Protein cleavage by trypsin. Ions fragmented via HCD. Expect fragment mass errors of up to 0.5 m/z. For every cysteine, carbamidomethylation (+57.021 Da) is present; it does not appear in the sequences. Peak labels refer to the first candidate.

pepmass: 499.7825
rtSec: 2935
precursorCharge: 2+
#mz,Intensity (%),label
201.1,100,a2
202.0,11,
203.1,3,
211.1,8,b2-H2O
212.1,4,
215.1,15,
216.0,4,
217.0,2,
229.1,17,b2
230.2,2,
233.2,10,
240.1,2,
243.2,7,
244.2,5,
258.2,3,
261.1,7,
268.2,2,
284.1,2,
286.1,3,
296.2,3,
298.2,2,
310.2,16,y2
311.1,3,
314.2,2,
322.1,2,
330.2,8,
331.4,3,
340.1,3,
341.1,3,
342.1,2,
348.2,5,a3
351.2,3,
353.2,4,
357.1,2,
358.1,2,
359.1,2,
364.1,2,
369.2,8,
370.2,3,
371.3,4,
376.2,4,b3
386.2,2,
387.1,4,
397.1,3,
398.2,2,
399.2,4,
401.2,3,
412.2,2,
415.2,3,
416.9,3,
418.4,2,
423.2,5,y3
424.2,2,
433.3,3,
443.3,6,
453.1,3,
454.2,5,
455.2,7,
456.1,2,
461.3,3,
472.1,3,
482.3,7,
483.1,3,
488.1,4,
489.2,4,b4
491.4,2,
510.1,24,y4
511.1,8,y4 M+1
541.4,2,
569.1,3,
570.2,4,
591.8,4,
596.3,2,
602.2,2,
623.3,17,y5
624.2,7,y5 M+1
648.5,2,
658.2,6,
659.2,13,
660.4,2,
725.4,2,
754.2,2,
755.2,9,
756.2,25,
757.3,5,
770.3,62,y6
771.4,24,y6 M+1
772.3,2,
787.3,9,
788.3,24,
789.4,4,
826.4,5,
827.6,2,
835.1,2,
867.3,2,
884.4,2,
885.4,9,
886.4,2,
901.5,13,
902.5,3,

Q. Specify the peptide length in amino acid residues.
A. Length: 8 residues.

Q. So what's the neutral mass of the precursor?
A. Mass (neutral) 997.550 Da, computed as (m/z − 1.00728) × 2.

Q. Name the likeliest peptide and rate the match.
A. {"DIFISLYK": "98%"}

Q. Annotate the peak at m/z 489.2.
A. m/z 489.2 is labelled b4, which refers to the first 4 residues (DIFI), charge 1+.